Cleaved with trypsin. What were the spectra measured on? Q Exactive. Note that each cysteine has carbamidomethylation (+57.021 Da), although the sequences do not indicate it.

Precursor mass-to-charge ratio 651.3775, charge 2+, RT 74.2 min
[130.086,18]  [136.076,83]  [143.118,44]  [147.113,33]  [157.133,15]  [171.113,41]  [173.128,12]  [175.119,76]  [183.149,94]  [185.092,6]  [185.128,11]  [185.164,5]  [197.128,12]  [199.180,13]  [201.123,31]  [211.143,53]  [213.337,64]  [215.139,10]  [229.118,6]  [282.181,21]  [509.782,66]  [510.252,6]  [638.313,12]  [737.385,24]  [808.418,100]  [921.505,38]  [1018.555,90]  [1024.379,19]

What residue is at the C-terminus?
The residue is lysine (K).

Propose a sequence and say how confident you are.
IGLPLAVQYAEK
Confidence in the match: 99%
Could also be: none close

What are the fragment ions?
{"y7": 808.418, "int(LP-CO)": 183.149, "y9": 1018.555, "imm Y": 136.076, "y9++": 509.782, "int(LP)": 211.143, "a2": 143.118, "b2": 171.113, "y8": 921.505, "y1": 147.113, "y6": 737.385, "int(PLA)": 282.181, "y1-NH3": 130.086, "int(LA-CO)": 157.133, "y5": 638.313, "int(LA)": 185.128, "y4": 510.252}

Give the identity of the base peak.
Peak at m/z 808.418, assigned y7: the last 7 residues (AVQYAEK), charge 1+.

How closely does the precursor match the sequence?
From the calculated m/z, 651.3768, an error of +1.0 ppm follows.

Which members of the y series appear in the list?
y1, y4, y5, y6, y7, y8 and y9.

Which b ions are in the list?
b2.